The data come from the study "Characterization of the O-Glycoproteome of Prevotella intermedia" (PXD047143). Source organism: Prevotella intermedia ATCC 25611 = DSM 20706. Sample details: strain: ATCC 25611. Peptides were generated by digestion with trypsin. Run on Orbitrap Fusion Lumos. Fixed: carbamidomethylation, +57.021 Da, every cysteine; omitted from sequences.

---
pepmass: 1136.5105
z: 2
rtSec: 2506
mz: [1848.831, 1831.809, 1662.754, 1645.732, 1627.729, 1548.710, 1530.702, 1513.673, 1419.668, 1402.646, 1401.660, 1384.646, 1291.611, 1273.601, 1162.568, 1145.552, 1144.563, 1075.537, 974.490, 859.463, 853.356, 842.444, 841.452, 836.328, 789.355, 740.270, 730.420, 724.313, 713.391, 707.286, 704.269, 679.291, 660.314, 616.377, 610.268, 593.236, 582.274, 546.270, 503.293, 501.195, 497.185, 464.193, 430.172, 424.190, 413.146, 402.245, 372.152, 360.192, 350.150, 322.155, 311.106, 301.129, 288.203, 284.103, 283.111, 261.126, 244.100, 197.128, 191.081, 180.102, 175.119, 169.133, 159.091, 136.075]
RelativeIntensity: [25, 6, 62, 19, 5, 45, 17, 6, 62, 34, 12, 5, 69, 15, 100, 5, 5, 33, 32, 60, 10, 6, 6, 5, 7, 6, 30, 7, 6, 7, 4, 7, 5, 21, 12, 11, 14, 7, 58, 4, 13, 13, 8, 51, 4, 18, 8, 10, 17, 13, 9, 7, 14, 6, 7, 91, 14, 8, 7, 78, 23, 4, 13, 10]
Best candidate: IM[+15.9949]YWNEQESTDENITNLR
Chance of being right: 99%
Could also be: nothing close
Modifications: oxidation on M2
Chemical formula: C96H146N26O36S
Monoisotopic mass: 2271.0114 Da
Ions assigned:
y10 1162.568
b2 261.126
y11 1291.611
y12 1419.668
y14 1662.754
y7 859.463
y4 503.293
b3 424.190
y13 1548.710
y12-NH3 1402.646
y9 1075.537
y8 974.490
y6 730.420
y15 1848.831
y1 175.119
y5 616.377
y14-NH3 1645.732
y3 402.245
y13-H2O 1530.702
internal YW 350.150
y11-H2O 1273.601
y2 288.203
a4 582.274
internal YWN 464.193
immonium W 159.091
internal YW-CO 322.155
internal M[+15.9949]YW 497.185
y12-H2O 1401.660
b4 610.268
internal YWNE 593.236
b3-CH4SO 360.192
immonium Y 136.075
b6 853.356
internal M[+15.9949]Y 311.106
internal WNE 430.172
b2-CH4SO 197.128
internal NEQ 372.152
internal WN 301.129
internal M[+15.9949]Y-CO 283.111
b4-CH4SO 546.270
b5 724.313
b5-NH3 707.286
b6-CH4SO 789.355
y7-H2O 841.452
y15-NH3 1831.809
y6-NH3 713.391
y10-NH3 1145.552
b6-NH3 836.328
b5-CH4SO 660.314
y10-H2O 1144.563
internal NEQE 501.195